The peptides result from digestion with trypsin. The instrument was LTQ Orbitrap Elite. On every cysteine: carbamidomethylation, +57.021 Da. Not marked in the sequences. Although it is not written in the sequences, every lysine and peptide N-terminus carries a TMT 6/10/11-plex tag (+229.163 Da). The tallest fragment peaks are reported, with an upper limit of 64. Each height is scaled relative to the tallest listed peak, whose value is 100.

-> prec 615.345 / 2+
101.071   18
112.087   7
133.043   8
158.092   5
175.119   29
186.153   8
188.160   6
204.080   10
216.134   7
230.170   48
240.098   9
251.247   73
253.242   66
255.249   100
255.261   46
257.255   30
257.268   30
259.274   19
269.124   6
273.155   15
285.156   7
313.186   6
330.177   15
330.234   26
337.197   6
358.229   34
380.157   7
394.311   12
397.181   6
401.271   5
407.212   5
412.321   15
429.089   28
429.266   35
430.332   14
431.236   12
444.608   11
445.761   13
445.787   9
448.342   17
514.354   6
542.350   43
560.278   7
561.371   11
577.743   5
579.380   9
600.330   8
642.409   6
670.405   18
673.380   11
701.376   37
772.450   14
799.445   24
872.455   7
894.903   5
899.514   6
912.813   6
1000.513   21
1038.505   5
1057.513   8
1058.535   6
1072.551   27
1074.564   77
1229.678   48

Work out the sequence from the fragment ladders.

The neutral mass of the precursor (m/z 615.345, 2+) is 1228.675 Da.

Beginning at water plus a proton (19.018), read the y ions from the C-terminus:
y1 175.119: +156.101 = R
y3 431.236: +256.117 = a gap consistent with Q + Q
y4 560.278: +129.042 = E
y? 872.455: +312.177 = a stretch of undetermined residues
MH+ - last y ion: 357.23 = Q with the terminal +229.16

The b-ion series, read from the N-terminus, with a start of 1.007 (one proton):
b1 358.229: +357.222 = Q with the terminal +229.16
b2 429.266: +71.037 = A
b3 542.350: +113.084 = L/I
b4 670.405: +128.055 = Q
b5 799.445: +129.040 = E
Subtract the last b ion from the whole peptide (MH+, less water): 412.23 = a stretch of undetermined residues

What the steps support is QALQE{256.117}R; they leave the rest open. Leu and Ile weigh the same, so both are written L.

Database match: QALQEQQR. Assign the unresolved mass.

256.117 = QQ (calculated 256.117)
Total: 1228.673 Da calculated, 1228.675 Da from the precursor.

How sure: 0.99
Matched peaks:
175.119: y1
431.236: y3
560.278: y4
872.455: y7
358.229: b1
429.266: b2
542.350: b3
670.405: b4
799.445: b5
158.092: y1-NH3
330.234: a1
401.271: a2
514.354: a3
642.409: a4
1229.678: precursor
313.186: internal ALQ
101.071: imm. Q
112.087: imm. R-NH3
230.170: whole tag